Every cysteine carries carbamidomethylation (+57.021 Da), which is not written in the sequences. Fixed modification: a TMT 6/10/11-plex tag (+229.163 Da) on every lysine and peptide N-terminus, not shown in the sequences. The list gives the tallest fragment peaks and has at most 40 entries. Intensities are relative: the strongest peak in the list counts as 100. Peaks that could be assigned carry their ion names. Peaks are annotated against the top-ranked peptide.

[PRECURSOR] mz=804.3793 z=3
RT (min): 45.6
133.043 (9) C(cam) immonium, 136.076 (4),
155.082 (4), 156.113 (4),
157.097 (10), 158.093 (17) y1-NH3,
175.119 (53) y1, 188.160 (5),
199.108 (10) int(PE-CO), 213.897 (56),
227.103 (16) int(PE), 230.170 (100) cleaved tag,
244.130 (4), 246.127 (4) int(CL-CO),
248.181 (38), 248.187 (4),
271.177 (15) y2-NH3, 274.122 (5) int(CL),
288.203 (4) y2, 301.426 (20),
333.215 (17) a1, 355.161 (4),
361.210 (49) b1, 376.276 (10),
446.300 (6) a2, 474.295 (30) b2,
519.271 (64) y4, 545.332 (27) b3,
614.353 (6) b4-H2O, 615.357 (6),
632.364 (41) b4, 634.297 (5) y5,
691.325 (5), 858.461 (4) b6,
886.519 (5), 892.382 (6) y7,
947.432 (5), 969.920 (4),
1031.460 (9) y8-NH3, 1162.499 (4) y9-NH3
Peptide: MIASPEGSETMREEDACLR
Confidence: 99%
Also possible: none
PTMs: only the fixed ones
Chemical formula: C94[13C]4H164N27[15N]O36S3
Calculated mass: 2410.1130 Da
Matched intensity: 73%
Cleavages seen: 10 of 18
Protein match: Erythrocyte membrane protein band 4.1 like 1 (Epb41l1, E9PV14)
Position in protein: 632-650
Species: Mus musculus
Residues the ladder does not order: P5-E6, G7-R12, A16-C17

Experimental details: Species: Mus musculus. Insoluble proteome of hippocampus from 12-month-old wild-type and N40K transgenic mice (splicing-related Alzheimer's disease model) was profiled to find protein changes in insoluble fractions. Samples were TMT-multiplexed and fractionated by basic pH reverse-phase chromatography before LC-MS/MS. Sample conditions: run type: fraction series; material: hippocampus; time: 12 months of age; extract: RIPA-insoluble fraction (8 M urea, 2% SDS); tmt mix: wild type and N40K transgenic; fraction: 30. Proteins were cut into peptides with trypsin. Setup: Q Exactive HF, HCD.